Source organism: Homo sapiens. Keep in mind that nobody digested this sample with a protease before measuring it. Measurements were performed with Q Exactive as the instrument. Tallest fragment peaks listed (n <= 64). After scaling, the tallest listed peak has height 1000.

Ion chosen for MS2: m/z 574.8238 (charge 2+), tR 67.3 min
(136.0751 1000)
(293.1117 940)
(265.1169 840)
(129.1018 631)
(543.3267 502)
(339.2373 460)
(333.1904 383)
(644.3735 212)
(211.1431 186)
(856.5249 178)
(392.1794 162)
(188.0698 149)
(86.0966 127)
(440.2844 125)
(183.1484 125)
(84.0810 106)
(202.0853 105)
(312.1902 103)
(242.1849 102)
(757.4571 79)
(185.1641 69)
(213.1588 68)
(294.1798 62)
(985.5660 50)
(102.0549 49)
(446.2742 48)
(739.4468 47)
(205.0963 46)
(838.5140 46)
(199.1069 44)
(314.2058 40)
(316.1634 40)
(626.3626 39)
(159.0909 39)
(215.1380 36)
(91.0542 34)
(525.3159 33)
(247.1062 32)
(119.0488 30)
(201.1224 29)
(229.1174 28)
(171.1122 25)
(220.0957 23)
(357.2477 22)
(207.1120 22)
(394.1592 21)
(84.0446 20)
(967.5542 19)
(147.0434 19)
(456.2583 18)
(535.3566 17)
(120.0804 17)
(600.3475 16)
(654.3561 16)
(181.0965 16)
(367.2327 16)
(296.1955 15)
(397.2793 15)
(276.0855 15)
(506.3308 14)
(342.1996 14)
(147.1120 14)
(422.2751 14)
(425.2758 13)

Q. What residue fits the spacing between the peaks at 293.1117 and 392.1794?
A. It works out to 99.0677, which fits valine (V) (residue mass 99.0684).

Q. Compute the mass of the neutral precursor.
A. Neutral mass: 1147.633 Da; formula: (m/z − 1.00728) × 2.

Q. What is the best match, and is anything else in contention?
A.
1) YEVLTPLKW: 0.99

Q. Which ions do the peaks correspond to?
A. 84.0446 -> imm. E-H2O; 84.0810 -> imm. K-NH3; 86.0966 -> imm. L/I; 102.0549 -> imm. E; 136.0751 -> imm. Y; 159.0909 -> imm. W; 171.1122 -> TP-CO internal; 181.0965 -> TP-H2O internal; 183.1484 -> PL-CO internal; 185.1641 -> VL-CO internal; 199.1069 -> TP internal; 201.1224 -> EV-CO internal; 205.0963 -> y1; 211.1431 -> PL internal; 213.1588 -> VL internal; 215.1380 -> LT internal; 229.1174 -> EV internal; 242.1849 -> LK internal; 265.1169 -> a2; 293.1117 -> b2; 294.1798 -> LTP-H2O internal; 296.1955 -> VLT-H2O internal; 312.1902 -> LTP internal; 314.2058 -> VLT internal; 316.1634 -> y2-NH3; 333.1904 -> y2; 339.2373 -> PLK internal; 342.1996 -> EVL internal; 392.1794 -> b3; 425.2758 -> LTPL internal; 440.2844 -> TPLK internal; 446.2742 -> y3; 525.3159 -> y4-H2O; 543.3267 -> y4; 626.3626 -> y5-H2O; 644.3735 -> y5; 739.4468 -> y6-H2O; 757.4571 -> y6; 838.5140 -> y7-H2O; 856.5249 -> y7; 967.5542 -> y8-H2O; 985.5660 -> y8

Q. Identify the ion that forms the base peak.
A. The peak at m/z 136.0751 is imm. Y: the immonium ion of tyrosine.

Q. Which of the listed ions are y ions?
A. y1, y2, y3, y4, y5, y6, y7 and y8.

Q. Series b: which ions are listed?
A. b2 and b3.